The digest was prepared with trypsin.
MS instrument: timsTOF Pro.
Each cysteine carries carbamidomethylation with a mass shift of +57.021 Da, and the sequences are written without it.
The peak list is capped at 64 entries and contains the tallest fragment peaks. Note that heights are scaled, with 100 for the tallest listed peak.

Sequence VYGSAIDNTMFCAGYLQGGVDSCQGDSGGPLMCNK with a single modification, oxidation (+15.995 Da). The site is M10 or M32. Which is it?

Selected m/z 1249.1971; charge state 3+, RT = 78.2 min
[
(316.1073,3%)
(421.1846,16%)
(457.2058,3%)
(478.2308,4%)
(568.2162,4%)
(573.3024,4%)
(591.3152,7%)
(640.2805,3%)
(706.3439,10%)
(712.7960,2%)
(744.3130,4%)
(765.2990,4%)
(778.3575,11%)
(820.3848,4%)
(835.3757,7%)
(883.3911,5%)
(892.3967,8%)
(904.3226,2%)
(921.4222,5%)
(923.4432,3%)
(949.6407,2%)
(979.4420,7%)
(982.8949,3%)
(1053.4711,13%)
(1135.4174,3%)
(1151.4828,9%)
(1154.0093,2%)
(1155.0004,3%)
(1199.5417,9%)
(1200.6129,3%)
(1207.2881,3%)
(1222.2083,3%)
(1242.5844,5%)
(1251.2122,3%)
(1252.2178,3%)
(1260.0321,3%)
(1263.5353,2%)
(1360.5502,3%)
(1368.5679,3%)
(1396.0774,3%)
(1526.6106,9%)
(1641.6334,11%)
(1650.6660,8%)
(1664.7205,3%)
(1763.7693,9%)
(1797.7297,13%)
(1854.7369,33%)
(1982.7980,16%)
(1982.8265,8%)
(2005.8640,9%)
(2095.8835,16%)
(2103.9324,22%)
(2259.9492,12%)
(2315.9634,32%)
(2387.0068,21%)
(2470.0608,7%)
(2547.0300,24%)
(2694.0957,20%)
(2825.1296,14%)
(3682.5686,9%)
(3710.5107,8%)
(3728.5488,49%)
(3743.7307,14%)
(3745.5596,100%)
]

The assignment to M32 agrees with y18 at 1854.7369, y22 at 2315.9634 and y24 at 2547.0300, while the assignment to M10 does not. The location is M32: VYGSAIDNTMFCAGYLQGGVDSCQGDSGGPLM[Oxidation]CNK.

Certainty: secure
Marked peaks: 421.1846 is y3, 568.2162 is y4, 778.3575 is y6, 835.3757 is y7, 892.3967 is y8, 979.4420 is y9, 1151.4828 is y11, 640.2805 is y12^2+, 1526.6106 is y14, 1641.6334 is y15, 1797.7297 is y17, 1854.7369 is y18, 1982.7980 is y19, 2095.8835 is y20, 2315.9634 is y22, 2387.0068 is y23, 2547.0300 is y24, 2694.0957 is y25, 2825.1296 is y26, 478.2308 is b5, 591.3152 is b6, 706.3439 is b7, 820.3848 is b8, 921.4222 is b9, 1199.5417 is b11, 1650.6660 is b15, 1763.7693 is b16, 2005.8640 is b19, 982.8949 is y19-H2O^2+, 573.3024 is b6-H2O, 3745.5596 is prec